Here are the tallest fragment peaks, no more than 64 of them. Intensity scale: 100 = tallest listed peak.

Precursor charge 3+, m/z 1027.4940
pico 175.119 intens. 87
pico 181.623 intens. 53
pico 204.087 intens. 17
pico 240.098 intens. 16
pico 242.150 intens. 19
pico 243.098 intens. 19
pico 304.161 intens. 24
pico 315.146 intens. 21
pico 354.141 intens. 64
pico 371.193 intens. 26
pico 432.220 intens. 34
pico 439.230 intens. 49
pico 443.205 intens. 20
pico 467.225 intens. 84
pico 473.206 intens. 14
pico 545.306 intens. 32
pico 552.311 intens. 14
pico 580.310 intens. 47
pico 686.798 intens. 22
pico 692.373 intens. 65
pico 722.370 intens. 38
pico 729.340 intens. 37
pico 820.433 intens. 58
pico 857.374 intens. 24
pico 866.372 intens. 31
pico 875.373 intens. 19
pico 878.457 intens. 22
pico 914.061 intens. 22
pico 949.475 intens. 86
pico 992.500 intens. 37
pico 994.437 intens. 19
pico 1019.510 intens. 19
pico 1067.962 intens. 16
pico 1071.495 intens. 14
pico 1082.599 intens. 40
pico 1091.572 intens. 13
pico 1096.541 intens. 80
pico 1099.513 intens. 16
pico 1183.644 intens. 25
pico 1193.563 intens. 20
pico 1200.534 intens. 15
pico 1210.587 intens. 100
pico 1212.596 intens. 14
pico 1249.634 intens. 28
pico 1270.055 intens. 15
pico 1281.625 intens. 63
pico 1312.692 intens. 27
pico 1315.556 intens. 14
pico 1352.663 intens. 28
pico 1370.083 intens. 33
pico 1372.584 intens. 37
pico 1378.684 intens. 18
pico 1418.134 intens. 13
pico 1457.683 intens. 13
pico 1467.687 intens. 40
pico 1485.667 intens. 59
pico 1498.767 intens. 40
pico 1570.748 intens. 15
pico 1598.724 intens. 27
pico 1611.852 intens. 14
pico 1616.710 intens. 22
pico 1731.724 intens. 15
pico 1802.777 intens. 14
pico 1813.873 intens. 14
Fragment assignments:
mz,ion
240.098,b2
354.141,b3
439.230,a4
467.225,b4
552.311,a5
580.310,b5
722.370,y7
878.457,y9
992.500,y10
1091.572,y11
1249.634,y13
1378.684,y14
ID: [-17.0265]-QQNLILSYAEDETDVEGTVNGVTQTSTGK, probability 90%
Precursor mass error: +4.3 ppm | Matched intensity: 21% | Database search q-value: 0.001 | Residues the ladder does not order: Q1-Q2, L6-V15, G17-T18, G21-V22, T23-K29
Another precursor seems to contribute: FTLDC[+57.0215]THPVEDGIMDAANFEQFLQER [z=3] - y1 175.119, y2 304.161, y3 432.220, y4 545.306, y5 692.373, y6 820.433, b7 875.373, y7 949.475, b9 1071.495, y8 1096.541, b10 1200.534, y9 1210.587, y10 1281.625, b11 1315.556, y11 1352.663, b12 1372.584, y12 1467.687, b13 1485.667, y13 1598.724, b14 1616.710, b16 1802.777

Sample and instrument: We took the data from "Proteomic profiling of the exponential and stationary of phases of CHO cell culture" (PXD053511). The sample derives from Cricetulus griseus. Enzyme used for proteolysis: trypsin. Which instrument and fragmentation? Orbitrap Eclipse and HCD.